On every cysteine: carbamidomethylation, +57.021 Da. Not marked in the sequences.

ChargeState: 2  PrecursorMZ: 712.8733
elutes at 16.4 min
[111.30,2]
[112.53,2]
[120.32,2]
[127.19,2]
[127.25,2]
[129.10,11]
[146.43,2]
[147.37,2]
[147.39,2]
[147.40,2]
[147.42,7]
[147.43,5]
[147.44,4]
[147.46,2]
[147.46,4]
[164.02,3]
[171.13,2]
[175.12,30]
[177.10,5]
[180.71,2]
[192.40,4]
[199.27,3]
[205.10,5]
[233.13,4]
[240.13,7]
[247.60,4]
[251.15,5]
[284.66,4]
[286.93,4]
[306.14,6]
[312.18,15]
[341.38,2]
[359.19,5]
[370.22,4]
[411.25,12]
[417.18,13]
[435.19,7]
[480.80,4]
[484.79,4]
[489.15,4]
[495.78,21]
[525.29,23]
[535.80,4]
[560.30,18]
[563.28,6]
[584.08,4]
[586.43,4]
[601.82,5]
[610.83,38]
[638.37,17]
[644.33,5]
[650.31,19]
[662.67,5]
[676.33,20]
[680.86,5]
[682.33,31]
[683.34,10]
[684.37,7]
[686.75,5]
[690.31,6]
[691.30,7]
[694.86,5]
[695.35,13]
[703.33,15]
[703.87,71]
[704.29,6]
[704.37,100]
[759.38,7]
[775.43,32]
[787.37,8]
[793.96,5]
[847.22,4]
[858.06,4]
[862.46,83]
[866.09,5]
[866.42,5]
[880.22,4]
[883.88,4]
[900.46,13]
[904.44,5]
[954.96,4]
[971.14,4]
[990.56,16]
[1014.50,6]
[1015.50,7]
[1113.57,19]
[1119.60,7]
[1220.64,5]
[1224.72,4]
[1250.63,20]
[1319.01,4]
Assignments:
175.12: y1
177.10: a2
205.10: b2
251.15: int. HL
306.14: b3
312.18: y2
359.19: int. TEK
411.25: y3
417.18: b4-H2O
435.19: b4
495.78: y8(2+)
525.29: y4
560.30: y9(2+)
563.28: b5
601.82: y10-H2O(2+)
610.83: y10(2+)
638.37: y5
650.31: b6
684.37: y11(2+)
703.87: precursor-H2O(2+)
704.37: precursor-NH3(2+)
759.38: a7
775.43: y6
787.37: b7
862.46: y7
900.46: b8
990.56: y8
1014.50: b9
1015.50: b9 iso1
1113.57: b10
1119.60: y9
1220.64: y10
1250.63: b11
Candidate: GFTEKSHLNVHR, high
Modified residues: none
Intensity explained: 68%
Cleavages seen: 11 of 11
Stretches of unproven order: none

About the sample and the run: Recorded for this sample: run type: standard. The fragments were produced by HCD. No biological sample was used; the peptides were synthesised.